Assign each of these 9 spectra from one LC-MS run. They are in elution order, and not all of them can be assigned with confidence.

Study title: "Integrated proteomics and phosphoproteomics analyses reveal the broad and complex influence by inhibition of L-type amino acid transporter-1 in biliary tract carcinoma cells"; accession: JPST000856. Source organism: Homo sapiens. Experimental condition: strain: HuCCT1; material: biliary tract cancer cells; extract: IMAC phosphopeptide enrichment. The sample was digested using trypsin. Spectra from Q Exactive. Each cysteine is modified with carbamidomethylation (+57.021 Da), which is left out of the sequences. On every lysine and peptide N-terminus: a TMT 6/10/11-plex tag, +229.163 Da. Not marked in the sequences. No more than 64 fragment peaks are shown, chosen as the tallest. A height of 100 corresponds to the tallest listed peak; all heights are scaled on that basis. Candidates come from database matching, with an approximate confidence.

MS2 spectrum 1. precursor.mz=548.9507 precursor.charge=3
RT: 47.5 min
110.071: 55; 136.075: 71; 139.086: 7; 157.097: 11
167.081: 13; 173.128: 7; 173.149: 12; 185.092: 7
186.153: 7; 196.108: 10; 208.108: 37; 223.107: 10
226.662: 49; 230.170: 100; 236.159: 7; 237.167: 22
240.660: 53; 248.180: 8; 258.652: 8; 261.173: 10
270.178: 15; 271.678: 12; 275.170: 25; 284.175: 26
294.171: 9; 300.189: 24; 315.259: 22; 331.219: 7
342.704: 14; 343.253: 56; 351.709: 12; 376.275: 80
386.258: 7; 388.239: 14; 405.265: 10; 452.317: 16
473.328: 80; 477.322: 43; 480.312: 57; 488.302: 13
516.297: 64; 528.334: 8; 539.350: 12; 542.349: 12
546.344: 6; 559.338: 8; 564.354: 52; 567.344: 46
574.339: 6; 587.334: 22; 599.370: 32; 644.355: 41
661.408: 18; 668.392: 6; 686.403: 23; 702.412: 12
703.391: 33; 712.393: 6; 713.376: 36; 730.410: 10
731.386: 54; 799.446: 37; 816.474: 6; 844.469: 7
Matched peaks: y1 (376.28), y2 (477.32), y3 (564.35), y4 (661.41), b1 (343.25), b2 (480.31), b2 2+ (240.66), b3 (567.34), b3 2+ (284.18), b4 (730.41), y3-H2O (546.34), b3-H2O 2+ (275.17), b4-H2O (712.39), a1 (315.26), a2 (452.32), a3 (539.35), a4 (702.41), parent-H3PO4 3+ (516.30), int PS-CO (157.10), int PS-H2O (167.08), int PS (185.09), immonium H (110.07), immonium Y (136.08), tag ion (230.17)
Ranking:
1. LHSYSS(ph)PSTK, probability 60%
2. LHSYS(ph)SPSTK, probability 35%
The fragments leave the site open.

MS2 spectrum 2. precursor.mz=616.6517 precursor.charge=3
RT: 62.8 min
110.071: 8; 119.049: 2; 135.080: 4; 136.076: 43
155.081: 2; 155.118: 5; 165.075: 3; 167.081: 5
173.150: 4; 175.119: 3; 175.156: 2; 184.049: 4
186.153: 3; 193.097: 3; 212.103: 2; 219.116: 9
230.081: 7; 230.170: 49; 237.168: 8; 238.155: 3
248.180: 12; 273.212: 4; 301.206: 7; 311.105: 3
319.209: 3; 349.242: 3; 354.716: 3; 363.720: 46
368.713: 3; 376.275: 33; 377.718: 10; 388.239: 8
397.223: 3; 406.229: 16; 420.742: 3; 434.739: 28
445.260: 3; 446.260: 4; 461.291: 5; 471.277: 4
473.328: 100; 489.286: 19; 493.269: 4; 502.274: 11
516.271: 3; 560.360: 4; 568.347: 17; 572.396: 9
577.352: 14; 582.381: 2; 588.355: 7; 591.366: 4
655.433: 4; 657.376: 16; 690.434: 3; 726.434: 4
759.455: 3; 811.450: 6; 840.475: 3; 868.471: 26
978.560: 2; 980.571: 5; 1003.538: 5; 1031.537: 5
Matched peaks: y1 (376.28), y2 (473.33), y2 2+ (237.17), y3 (572.40), b1 (301.21), b2 (388.24), b3 (489.29), b4 (588.36), y4-CH4SO (655.43), b3-H2O (471.28), b5-H3PO4 (657.38), b7-H3PO4 (811.45), b8-H3PO4 (868.47), b9-H3PO4 (1031.54), a1 (273.21), a3 (461.29), a4 (560.36), int PG (155.08), int PGG (212.10), int YM(ox) (311.11), immonium Y (136.08), tag ion (230.17)
Ranking:
1. ASTVS(ph)PGGYM(ox)VPK, probability 99%

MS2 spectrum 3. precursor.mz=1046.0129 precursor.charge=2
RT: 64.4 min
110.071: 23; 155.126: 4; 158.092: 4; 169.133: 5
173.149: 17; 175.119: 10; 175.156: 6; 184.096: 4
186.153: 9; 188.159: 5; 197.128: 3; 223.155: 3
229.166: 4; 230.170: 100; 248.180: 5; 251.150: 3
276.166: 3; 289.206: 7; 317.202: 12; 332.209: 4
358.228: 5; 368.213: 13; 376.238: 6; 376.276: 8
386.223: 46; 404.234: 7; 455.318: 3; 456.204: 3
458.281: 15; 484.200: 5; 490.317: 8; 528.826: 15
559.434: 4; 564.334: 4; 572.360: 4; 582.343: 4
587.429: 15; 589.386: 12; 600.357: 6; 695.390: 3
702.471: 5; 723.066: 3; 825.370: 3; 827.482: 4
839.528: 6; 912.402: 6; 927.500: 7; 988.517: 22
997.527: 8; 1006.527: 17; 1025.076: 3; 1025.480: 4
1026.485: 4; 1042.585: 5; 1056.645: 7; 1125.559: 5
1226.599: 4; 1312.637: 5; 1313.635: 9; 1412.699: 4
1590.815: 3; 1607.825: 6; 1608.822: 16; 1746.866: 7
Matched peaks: y1 (175.12), y2 (276.17), y9 (825.37), y10 (912.40), y11 (1025.48), y14 (1312.64), y17 (1607.83), b1 (317.20), b2 (484.20), y1-NH3 (158.09), b2-H3PO4 (386.22), b4-H3PO4 (582.34), a1 (289.21), a2 (456.20), tag ion (230.17), y11 13C (1026.49)
Ranking:
1. SS(ph)PVVSTVLSGSSGSSSTR, probability 95%

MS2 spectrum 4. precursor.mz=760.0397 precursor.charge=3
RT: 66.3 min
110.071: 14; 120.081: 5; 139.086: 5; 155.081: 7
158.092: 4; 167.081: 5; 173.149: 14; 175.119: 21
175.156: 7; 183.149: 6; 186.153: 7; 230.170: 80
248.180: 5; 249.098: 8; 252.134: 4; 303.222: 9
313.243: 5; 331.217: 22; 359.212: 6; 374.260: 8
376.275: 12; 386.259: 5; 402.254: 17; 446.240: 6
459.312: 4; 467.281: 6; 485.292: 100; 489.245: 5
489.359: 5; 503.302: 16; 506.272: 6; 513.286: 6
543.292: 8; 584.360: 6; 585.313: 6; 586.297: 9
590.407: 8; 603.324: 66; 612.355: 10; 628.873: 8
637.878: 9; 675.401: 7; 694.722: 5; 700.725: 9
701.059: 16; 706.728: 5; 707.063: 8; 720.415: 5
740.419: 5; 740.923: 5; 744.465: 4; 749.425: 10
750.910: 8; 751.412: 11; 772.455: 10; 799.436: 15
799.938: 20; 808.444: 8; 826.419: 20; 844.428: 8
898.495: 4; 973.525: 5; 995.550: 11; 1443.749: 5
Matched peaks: y1 (175.12), y4 (506.27), y5 (603.32), b1 (331.22), b2 (402.25), y1-NH3 (158.09), y4-NH3 (489.25), y5-H2O (585.31), y5-NH3 (586.30), y8-H3PO4 (826.42), y12-H3PO4 2+ (750.91), y13-H3PO4 2+ (799.44), b3-H3PO4 (485.29), b8-H3PO4 2+ (628.87), a1 (303.22), a2 (374.26), int PG (155.08), int PPG (252.13), int PGYK (675.40), int PPGYK (772.46), immonium F (120.08), tag ion (230.17), y12-H3PO4 2+ 13C (751.41), y13-H3PO4 2+ 13C (799.94)
Ranking:
1. TAT(ph)PPGYKPGS(ph)PPSFR, probability 95%

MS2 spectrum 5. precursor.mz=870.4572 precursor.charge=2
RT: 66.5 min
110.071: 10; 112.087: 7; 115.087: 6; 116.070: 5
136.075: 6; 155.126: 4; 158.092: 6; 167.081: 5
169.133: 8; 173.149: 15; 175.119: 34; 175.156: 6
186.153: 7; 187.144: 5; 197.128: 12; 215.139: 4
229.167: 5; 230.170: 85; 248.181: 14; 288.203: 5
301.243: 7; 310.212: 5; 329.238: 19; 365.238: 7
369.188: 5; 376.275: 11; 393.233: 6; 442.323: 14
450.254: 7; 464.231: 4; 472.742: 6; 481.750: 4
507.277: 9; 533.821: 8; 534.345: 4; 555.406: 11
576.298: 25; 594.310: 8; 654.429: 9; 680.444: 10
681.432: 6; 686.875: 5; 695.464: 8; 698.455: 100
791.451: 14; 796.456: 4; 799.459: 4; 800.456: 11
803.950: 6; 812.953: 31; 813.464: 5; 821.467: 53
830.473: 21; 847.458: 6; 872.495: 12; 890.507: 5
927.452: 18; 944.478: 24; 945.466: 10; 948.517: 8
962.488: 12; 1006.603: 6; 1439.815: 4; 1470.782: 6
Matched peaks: y1 (175.12), y2 (288.20), y6 (698.46), y9 2+ (533.82), b1 (393.23), b2 (450.25), b3 (507.28), y1-NH3 (158.09), y6-H2O (680.44), y6-NH3 (681.43), y7-NH3 (796.46), b4-H3PO4 (576.30), b7-H3PO4 (944.48), b7-H3PO4 2+ (472.74), a1 (365.24), parent-H3PO4 2+ (821.47), int PVL (310.21), int PRD (369.19), immonium R-NH3 (112.09), immonium Y (136.08), tag ion (230.17)
Ranking:
1. YGGS(ph)PRDPVLTLR, probability 90%
2. YGGSPRDPVLT(ph)LR, probability 5%
The fragments leave the site open.

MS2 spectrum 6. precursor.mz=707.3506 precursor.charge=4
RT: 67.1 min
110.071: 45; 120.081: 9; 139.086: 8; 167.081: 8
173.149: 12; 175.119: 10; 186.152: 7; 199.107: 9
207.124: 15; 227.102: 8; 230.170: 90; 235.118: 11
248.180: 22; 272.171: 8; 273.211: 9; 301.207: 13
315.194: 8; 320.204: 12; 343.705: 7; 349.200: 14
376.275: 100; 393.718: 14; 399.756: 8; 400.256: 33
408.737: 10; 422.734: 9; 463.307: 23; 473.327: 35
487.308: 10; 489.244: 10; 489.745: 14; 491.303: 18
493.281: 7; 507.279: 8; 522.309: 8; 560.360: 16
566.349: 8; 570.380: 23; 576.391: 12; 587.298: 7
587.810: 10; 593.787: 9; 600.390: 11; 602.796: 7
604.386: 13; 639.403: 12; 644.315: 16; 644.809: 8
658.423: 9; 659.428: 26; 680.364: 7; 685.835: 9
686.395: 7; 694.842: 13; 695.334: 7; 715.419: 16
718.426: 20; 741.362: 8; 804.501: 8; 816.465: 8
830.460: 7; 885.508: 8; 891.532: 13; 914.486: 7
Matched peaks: y1 (376.28), y2 (473.33), y3 (570.38), y8 2+ (602.80), b5 2+ (393.72), b7 2+ (507.28), b8 2+ (587.30), b9 2+ (644.32), b10 2+ (694.84), y4-H3PO4 (639.40), y4-H3PO4 2+ (320.20), b10-H2O 2+ (685.84), immonium H (110.07), tag ion (230.17)
Ranking:
1. RLGDDNLCNTPHLPPCS(ph)PPK, probability 85%
2. RLGDDNLCNT(ph)PHLPPCSPPK, probability 10%
The fragments leave the site open.

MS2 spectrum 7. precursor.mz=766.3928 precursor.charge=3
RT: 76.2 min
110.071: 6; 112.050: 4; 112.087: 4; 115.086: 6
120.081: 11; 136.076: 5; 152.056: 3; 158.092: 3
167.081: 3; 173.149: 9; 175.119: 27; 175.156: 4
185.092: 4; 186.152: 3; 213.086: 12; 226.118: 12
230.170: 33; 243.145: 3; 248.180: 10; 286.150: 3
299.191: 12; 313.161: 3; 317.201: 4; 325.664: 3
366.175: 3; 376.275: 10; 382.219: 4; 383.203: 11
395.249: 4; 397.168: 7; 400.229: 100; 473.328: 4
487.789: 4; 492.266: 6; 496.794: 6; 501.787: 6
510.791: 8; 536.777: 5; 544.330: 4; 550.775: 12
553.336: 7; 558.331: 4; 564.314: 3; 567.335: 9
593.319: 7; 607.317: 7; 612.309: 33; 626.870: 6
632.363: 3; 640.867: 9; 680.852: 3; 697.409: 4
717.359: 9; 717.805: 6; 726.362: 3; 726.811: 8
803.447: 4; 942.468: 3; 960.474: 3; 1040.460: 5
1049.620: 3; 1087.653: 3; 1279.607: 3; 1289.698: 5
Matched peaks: y1 (175.12), y3 (400.23), y5 (612.31), b1 (397.17), b3 2+ (325.66), b8 2+ (550.78), b9 2+ (607.32), b10 2+ (680.85), y1-NH3 (158.09), y2-NH3 (286.15), y3-H2O (382.22), y3-NH3 (383.20), b8-H3PO4 2+ (501.79), b9-H3PO4 2+ (558.33), int PD-CO (185.09), int PD (213.09), int PQ (226.12), int PAGPQL (564.31), immonium R-NH3 (112.09), immonium F (120.08), tag ion (230.17)
Ranking:
1. S(ph)PRPAGPQLFLPDPDPQR, probability 90%

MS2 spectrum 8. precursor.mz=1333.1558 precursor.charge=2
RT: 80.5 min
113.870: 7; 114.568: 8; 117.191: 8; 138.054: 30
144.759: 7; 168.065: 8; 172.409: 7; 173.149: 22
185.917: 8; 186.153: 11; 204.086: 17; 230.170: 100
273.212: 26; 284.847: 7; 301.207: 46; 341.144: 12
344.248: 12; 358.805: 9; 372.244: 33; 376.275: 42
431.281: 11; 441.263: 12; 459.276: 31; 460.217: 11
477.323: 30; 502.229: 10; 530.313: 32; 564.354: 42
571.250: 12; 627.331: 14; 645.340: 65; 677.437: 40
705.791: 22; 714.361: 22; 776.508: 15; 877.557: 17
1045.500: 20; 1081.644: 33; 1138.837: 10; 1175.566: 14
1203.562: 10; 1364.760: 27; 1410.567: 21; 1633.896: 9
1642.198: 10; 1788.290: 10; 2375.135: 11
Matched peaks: y1 (376.28), y2 (477.32), y3 (564.35), y4 (677.44), y5 (776.51), y6 (877.56), y8 (1081.64), y11 (1364.76), b1 (301.21), b2 (372.24), b3 (459.28), b4 (530.31), b5 (645.34), b3-H2O (441.26), b5-H2O (627.33), b6-H3PO4 (714.36), b9-H3PO4 (1045.50), b11-H3PO4 (1203.56), a1 (273.21), a2 (344.25), a3 (431.28), int PADG (341.14), tag ion (230.17)
Ranking:
1. AASADS(ph)TTEGTPADGFTVLSTK, probability 50%
2. AASADSTTEGT(ph)PADGFTVLSTK, probability 20%
3. AASADST(ph)TEGTPADGFTVLSTK, probability 15%
4. AASADSTT(ph)EGTPADGFTVLSTK, probability 10%
The fragments leave the site open.

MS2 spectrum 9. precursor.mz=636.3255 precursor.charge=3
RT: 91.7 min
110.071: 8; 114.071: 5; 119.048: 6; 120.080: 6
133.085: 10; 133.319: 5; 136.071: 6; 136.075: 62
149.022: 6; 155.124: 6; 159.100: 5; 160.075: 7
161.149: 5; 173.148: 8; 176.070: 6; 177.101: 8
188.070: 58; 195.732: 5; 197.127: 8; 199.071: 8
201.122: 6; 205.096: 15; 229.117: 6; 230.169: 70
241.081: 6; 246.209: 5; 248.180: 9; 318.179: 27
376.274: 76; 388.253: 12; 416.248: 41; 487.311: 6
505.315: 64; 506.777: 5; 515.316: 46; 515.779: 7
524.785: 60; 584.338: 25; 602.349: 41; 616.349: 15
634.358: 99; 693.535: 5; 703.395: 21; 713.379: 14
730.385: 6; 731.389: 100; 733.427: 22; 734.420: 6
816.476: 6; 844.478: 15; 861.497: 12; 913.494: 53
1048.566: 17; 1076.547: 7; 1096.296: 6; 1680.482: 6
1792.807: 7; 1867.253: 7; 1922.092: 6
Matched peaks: y1 (376.27), y2 (505.32), y3 (634.36), y4 (733.43), b1 (416.25), b2 (515.32), b3 (602.35), b4 (731.39), b5 (844.48), y2-H2O (487.31), y3-H2O (616.35), b3-H2O (584.34), b4-H2O (713.38), b6-H3PO4 (913.49), a1 (388.25), a4 (703.40), a5 (816.48), int VE-CO (201.12), int VE (229.12), immonium Y (136.08), tag ion (230.17)
Ranking:
1. WVSELS(ph)YVEEK, probability 95%